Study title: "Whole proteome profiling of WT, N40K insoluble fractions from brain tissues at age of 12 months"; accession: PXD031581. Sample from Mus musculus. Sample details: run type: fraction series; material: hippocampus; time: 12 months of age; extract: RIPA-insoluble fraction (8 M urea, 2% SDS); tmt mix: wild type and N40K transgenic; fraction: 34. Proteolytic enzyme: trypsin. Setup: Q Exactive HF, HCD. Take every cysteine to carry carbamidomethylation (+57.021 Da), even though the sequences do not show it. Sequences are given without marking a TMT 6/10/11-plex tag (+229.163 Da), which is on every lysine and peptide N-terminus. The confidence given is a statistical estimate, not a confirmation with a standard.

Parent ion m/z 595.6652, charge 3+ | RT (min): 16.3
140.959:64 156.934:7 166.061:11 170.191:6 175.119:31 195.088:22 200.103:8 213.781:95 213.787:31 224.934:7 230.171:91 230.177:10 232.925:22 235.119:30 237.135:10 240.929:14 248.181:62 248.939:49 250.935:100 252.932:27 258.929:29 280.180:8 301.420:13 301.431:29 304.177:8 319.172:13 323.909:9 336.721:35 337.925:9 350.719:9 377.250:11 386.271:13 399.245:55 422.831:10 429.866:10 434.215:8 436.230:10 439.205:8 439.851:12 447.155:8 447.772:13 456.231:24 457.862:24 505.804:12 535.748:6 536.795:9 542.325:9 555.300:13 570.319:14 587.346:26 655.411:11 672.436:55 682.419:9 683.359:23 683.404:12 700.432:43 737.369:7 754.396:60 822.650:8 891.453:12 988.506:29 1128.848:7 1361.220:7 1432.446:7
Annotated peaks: 175.119 (y1+ +R) | 319.172 (y3+ +GS) | 456.231 (y4+ +H) | 555.300 (y5+ +V) | 683.359 (y6+ +Q) | 754.396 (y7+ +A) | 891.453 (y8+ +H) | 988.506 (y9+ +P) | 386.271 (b1+ +R) | 587.346 (b4+ +GGS) | 700.432 (b5+ +L) | 350.719 (b5++) | 399.245 (b6++ +P) | 447.772 (b7++ +P) | 439.205 (y4-NH3+) | 737.369 (y7-NH3+) | 570.319 (b4-NH3+) | 682.419 (b5-H2O+) | 683.404 (b5-NH3+) | 672.436 (a5+) | 434.215 (int(PHAQ)) | 436.230 (int(HAQV)) | 230.171 (intact tag)
What it could be:
* RGGSLPPHAQVHGSR (prob. 99%)
Chemical formula: C73[13C]4H126N27[15N]O21; Monoisotopic mass: 1783.9757 Da; Error: -1.1 ppm; Matched intensity: 40%; Source protein: Basement membrane-specific heparan sulfate proteoglycan core protein (Hspg2, E9PZ16); Neutral mass: 1783.974 Da